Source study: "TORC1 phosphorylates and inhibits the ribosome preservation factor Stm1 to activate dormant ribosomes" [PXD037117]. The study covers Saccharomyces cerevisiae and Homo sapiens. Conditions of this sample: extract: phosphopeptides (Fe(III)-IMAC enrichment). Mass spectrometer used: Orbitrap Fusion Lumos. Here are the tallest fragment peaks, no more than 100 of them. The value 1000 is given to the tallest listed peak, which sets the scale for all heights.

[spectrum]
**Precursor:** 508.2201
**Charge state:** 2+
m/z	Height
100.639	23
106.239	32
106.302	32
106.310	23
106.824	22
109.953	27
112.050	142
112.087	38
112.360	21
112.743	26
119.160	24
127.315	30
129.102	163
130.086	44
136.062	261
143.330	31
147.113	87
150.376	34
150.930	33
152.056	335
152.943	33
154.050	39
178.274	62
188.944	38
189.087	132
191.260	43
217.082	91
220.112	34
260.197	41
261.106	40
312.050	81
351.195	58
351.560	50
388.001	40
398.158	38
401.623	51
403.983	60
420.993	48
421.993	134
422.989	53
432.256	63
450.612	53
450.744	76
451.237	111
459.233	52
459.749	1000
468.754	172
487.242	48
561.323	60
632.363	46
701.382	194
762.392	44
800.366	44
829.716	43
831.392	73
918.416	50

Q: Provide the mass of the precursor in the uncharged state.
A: (m/z − 1.00728) × 2 = 1014.426 Da.

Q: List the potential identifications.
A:
- SES[Phospho]ATAEIK (confidence 99%)

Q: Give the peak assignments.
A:
m/z 701.382: y7-H3PO4
m/z 129.102: y1-H2O
m/z 189.087: a2
m/z 217.082: b2
m/z 147.113: y1
m/z 561.323: y5
m/z 351.195: y7-H3PO4++
m/z 459.233: prec-H3PO4++
m/z 632.363: y6
m/z 130.086: y1-NH3
m/z 260.197: y2

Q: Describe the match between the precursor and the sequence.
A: The deviation from the calculated m/z of 508.2208 is -1.4 ppm.

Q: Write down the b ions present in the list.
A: b2.

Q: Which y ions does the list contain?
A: y1, y2, y5 and y6.